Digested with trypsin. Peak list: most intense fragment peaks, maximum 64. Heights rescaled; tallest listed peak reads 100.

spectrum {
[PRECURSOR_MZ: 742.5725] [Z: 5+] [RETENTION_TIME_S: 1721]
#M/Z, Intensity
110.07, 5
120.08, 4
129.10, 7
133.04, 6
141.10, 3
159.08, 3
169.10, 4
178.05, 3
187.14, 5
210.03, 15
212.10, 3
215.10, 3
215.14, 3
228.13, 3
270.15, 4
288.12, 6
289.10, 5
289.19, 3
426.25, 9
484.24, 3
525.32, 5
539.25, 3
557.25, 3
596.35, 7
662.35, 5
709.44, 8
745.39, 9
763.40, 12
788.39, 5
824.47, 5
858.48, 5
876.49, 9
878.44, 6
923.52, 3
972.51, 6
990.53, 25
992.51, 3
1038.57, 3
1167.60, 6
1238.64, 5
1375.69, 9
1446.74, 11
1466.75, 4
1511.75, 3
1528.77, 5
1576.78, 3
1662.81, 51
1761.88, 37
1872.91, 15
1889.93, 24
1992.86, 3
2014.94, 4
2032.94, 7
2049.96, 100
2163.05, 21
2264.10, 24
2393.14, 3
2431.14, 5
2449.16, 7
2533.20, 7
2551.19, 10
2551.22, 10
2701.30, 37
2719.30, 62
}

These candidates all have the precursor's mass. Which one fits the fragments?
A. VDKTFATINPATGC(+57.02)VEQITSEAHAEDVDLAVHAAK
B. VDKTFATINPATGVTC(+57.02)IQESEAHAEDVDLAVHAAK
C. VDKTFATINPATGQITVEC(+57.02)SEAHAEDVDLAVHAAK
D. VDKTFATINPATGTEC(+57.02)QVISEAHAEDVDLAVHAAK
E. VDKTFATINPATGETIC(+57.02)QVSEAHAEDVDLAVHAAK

Selected: E, VDKTFATINPATGETIC(+57.02)QVSEAHAEDVDLAVHAAK.

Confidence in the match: 0.99
Fragment matches: {"110.07": "imm(H)", "120.08": "imm(F)", "129.10": "y(1)-H2O+", "133.04": "imm(C(cam))", "141.10": "internal-PA-CO", "159.08": "internal-TG", "169.10": "internal-PA", "187.14": "internal-TI-CO", "212.10": "internal-NP", "215.10": "b(2)+", "215.14": "internal-TI", "228.13": "internal-IN", "270.15": "internal-PAT", "288.12": "internal-TGE", "289.10": "internal-C(+57.02)Q", "289.19": "y(3)+", "426.25": "y(4)+", "525.32": "y(5)+", "596.35": "y(6)+", "662.35": "b(6)+", "709.44": "y(7)+", "745.39": "b(7)-H2O+", "763.40": "b(7)+", "788.39": "y(15)++", "824.47": "y(8)+", "858.48": "b(8)-H2O+", "876.49": "b(8)+", "923.52": "y(9)+", "972.51": "b(9)-H2O+", "990.53": "b(9)+", "1038.57": "y(10)+", "1167.60": "y(11)+", "1238.64": "y(12)+", "1375.69": "y(13)+", "1446.74": "y(14)+", "1528.77": "b(15)-H2O+", "1662.81": "y(16)+", "1761.88": "y(17)+", "1872.91": "y(18)-NH3+", "1889.93": "y(18)+", "2032.94": "y(19)-NH3+", "2049.96": "y(19)+", "2163.05": "y(20)+", "2264.10": "y(21)+", "2393.14": "y(22)+", "2533.20": "y(24)-H2O+", "2551.22": "y(24)+", "2701.30": "y(26)-H2O+", "2719.30": "y(26)+"}